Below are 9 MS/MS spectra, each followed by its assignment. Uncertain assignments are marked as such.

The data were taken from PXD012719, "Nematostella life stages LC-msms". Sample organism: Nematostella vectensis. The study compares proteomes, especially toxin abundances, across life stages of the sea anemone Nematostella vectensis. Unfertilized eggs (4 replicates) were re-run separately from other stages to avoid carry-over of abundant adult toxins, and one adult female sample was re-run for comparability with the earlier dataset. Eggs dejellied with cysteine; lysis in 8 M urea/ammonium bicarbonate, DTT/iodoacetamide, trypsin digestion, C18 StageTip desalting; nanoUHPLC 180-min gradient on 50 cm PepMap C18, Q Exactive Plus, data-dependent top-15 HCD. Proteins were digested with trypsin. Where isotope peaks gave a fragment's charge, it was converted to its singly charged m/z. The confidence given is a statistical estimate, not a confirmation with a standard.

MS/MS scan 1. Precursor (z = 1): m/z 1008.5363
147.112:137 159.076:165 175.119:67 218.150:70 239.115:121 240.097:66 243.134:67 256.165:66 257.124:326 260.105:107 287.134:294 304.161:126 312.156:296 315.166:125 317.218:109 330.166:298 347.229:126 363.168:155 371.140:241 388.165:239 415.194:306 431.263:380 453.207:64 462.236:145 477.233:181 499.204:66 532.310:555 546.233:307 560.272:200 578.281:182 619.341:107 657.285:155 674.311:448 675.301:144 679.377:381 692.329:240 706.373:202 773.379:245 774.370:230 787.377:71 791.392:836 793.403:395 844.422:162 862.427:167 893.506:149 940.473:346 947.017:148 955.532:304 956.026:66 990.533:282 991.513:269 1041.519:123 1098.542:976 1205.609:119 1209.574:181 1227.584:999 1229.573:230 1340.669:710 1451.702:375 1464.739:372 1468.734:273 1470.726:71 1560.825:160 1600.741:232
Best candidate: DTIFTNVAK
Confidence: 0.99
Mass error: +0.3 ppm
Precursor neutral mass: 1007.529 Da
What each peak is:
- 147.112: y1
- 218.150: y2
- 315.166: int TNV
- 317.218: y3
- 330.166: b3
- 363.168: int FTN
- 431.263: y4
- 462.236: int FTNV
- 477.233: b4
- 532.310: y5
- 560.272: b5-H2O
- 578.281: b5
- 674.311: b6-H2O
- 675.301: b6-NH3
- 679.377: y6
- 692.329: b6
- 773.379: b7-H2O
- 774.370: b7-NH3
- 791.392: b7
- 844.422: b8-H2O
- 862.427: b8
- 893.506: y8
- 990.533: prec-H2O
- 991.513: prec-NH3

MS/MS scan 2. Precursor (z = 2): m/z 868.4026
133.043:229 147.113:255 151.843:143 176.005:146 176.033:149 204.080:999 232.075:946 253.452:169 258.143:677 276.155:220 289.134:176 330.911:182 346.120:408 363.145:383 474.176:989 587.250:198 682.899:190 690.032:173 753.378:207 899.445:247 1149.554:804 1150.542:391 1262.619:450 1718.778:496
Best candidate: C(cam)ANQIEDVC(cam)KEIEK
Confidence: 0.90
Mass error: -0.6 ppm
Precursor neutral mass: 1734.791 Da
What each peak is:
- 133.043: a1
- 147.113: y1
- 204.080: a2
- 232.075: b2
- 258.143: y2-H2O
- 276.155: y2
- 289.134: int C(cam)K
- 346.120: b3
- 474.176: b4
- 587.250: b5
- 1149.554: y9
- 1262.619: y10

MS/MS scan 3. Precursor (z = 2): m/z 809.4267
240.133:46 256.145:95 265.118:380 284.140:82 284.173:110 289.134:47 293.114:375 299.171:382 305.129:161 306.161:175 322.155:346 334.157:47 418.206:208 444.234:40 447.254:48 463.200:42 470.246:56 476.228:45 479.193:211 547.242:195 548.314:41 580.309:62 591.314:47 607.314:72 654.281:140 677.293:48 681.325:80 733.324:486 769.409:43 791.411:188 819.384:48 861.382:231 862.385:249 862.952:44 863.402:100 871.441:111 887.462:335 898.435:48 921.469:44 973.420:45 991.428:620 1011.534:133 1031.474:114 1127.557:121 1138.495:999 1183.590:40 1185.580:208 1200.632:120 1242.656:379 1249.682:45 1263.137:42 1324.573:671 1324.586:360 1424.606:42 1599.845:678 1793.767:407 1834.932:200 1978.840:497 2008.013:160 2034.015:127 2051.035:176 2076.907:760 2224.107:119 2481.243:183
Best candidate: EGLGHLLEWISAHR
Confidence: 0.60
Precursor neutral mass: 1616.839 Da
What each peak is:
- 470.246: y4
- 476.228: b5-H2O
- 607.314: b6
- 769.409: y6
- 1011.534: y8

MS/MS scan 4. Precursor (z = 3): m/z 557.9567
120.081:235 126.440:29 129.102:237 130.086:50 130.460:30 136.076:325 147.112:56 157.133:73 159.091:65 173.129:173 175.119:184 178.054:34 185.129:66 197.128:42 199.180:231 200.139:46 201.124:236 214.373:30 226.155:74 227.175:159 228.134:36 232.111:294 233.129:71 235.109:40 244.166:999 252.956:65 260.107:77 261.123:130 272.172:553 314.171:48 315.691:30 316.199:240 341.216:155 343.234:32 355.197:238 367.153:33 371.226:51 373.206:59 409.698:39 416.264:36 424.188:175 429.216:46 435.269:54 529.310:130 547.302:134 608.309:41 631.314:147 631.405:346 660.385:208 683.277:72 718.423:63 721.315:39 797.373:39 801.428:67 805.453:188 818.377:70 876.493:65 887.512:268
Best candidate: C(cam)VPYYLASSPVLFR
Confidence: 0.99
Mass error: -0.5 ppm
Precursor neutral mass: 1670.848 Da
What each peak is:
- 120.081: immonium F
- 136.076: immonium Y
- 175.119: y1
- 232.111: a2
- 260.107: b2
- 316.199: y5++
- 424.188: int PYY
- 435.269: y3
- 608.309: int PYYLA
- 683.277: b5
- 718.423: y6
- 805.453: y7
- 876.493: y8

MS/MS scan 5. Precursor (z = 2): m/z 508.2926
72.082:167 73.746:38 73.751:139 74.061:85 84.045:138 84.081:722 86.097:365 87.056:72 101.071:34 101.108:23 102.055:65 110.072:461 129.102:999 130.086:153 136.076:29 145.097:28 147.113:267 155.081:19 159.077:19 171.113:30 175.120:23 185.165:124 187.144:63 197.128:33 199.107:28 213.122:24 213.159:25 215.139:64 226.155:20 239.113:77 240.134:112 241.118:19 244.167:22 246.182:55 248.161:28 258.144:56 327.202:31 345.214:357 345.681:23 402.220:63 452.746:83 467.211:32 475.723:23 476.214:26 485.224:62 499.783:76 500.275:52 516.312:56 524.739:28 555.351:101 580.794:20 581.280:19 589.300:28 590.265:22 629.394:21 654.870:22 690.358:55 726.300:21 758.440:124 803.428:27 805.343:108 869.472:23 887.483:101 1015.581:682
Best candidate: KEEIAAQVK
Confidence: 0.99
Mass error: -0.3 ppm
Precursor neutral mass: 1014.571 Da
What each peak is:
- 72.082: immonium V
- 84.045: immonium E-H2O
- 84.081: immonium K-NH3
- 86.097: immonium L/I
- 101.071: immonium Q
- 101.108: a1
- 102.055: immonium E
- 129.102: y1-H2O
- 130.086: y1-NH3
- 147.113: y1
- 240.134: b2-H2O
- 241.118: b2-NH3
- 246.182: y2
- 258.144: b2
- 499.783: prec-NH3++
- 500.275: b4
- 516.312: y5
- 629.394: y6
- 758.440: y7
- 869.472: b8
- 887.483: y8
- 1015.581: prec

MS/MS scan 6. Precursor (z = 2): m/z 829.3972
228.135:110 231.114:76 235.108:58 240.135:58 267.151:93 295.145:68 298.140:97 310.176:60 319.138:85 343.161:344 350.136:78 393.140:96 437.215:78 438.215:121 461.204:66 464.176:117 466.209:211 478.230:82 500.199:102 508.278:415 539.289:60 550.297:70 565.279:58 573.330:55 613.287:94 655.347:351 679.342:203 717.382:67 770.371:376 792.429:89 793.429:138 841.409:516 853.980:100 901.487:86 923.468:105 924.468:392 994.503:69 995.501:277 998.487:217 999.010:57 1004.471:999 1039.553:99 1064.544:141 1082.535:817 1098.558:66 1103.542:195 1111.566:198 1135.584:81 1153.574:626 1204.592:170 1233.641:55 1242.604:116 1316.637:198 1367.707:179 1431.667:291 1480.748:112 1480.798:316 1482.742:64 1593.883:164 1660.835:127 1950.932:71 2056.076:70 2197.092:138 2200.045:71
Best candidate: INDYASAMIEIFDR
Confidence: 0.90
Mass error: -1.2 ppm
Precursor neutral mass: 1656.780 Da
What each peak is:
- 228.135: b2
- 343.161: b3
- 437.215: y3
- 550.297: y4
- 679.342: y5
- 792.429: y6
- 923.468: y7
- 994.503: y8

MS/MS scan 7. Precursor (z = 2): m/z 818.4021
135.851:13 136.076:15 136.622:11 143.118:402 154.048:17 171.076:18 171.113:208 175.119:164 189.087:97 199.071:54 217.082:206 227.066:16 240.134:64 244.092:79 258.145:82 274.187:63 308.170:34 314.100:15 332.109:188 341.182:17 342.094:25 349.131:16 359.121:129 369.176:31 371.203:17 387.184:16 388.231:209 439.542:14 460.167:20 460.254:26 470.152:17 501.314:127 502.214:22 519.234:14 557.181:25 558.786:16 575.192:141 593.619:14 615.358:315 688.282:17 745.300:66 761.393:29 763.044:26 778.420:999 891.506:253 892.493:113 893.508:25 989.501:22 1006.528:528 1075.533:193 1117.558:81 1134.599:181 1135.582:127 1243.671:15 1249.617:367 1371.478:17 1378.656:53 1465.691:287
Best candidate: AVSEDQDIYNLNVR
Confidence: 0.99
Mass error: -0.2 ppm
Precursor neutral mass: 1634.790 Da
What each peak is:
- 136.076: immonium Y
- 143.118: a2
- 171.113: b2
- 175.119: y1
- 189.087: int SE-CO
- 199.071: int SE-H2O
- 217.082: int SE
- 240.134: b3-H2O
- 244.092: int DQ
- 258.145: b3
- 274.187: y2
- 314.100: int SED-H2O
- 332.109: int SED
- 359.121: int DQD
- 369.176: b4-H2O
- 371.203: y3-NH3
- 387.184: b4
- 388.231: y3
- 460.167: int SEDQ
- 501.314: y4
- 502.214: b5
- 615.358: y5
- 745.300: b7
- 761.393: y6-NH3
- 778.420: y6
- 891.506: y7
- 989.501: y8-NH3
- 1006.528: y8
- 1117.558: y9-NH3
- 1134.599: y9
- 1249.617: y10
- 1378.656: y11
- 1465.691: y12

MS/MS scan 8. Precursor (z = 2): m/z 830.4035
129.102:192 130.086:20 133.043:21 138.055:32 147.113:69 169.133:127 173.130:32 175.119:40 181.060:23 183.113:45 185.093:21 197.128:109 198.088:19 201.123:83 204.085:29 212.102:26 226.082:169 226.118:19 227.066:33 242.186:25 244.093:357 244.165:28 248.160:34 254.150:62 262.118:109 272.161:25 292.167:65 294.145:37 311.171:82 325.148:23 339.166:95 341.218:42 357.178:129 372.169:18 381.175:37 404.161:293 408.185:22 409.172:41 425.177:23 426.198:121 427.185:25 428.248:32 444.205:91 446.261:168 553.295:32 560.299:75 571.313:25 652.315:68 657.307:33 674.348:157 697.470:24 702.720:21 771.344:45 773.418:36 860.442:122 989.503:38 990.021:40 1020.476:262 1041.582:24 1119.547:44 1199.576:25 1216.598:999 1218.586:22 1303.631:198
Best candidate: ENLSPVC(cam)SVNNPTTK
Confidence: 0.99
Mass error: -0.6 ppm
Precursor neutral mass: 1658.792 Da
What each peak is:
- 129.102: y1-H2O
- 130.086: y1-NH3
- 133.043: immonium C(cam)
- 147.113: y1
- 169.133: int PV-CO
- 173.130: int LS-CO
- 183.113: int LS-H2O
- 185.093: int SP
- 197.128: int PV
- 201.123: int LS
- 212.102: int NP
- 226.082: b2-H2O
- 227.066: b2-NH3
- 244.093: b2
- 248.160: y2
- 339.166: b3-H2O
- 357.178: b3
- 426.198: b4-H2O
- 427.185: b4-NH3
- 428.248: y4-H2O
- 444.205: b4
- 446.261: y4
- 560.299: y5
- 652.315: y12++
- 657.307: int PVC(cam)SVN
- 674.348: y6
- 773.418: y7
- 860.442: y8
- 1020.476: y9
- 1119.547: y10
- 1199.576: y11-NH3
- 1216.598: y11
- 1303.631: y12

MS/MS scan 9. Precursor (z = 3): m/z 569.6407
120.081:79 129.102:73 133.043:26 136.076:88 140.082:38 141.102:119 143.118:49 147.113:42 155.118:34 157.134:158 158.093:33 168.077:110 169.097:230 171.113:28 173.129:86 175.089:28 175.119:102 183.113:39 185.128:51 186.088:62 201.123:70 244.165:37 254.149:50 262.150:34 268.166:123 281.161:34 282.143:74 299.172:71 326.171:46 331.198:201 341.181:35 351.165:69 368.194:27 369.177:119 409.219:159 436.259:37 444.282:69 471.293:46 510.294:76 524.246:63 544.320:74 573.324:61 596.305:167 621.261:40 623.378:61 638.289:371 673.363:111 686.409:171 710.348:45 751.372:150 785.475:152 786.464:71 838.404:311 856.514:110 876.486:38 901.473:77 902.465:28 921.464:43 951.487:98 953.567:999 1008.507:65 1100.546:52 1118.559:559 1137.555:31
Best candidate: VPVGDQPLDIEQQIR
Confidence: 0.90
Mass error: +0.2 ppm
Precursor neutral mass: 1705.900 Da
What each peak is:
- 158.093: y1-NH3
- 175.119: y1
- 544.320: y4
- 596.305: b6
- 673.363: y5
- 901.473: y7
- 921.464: b9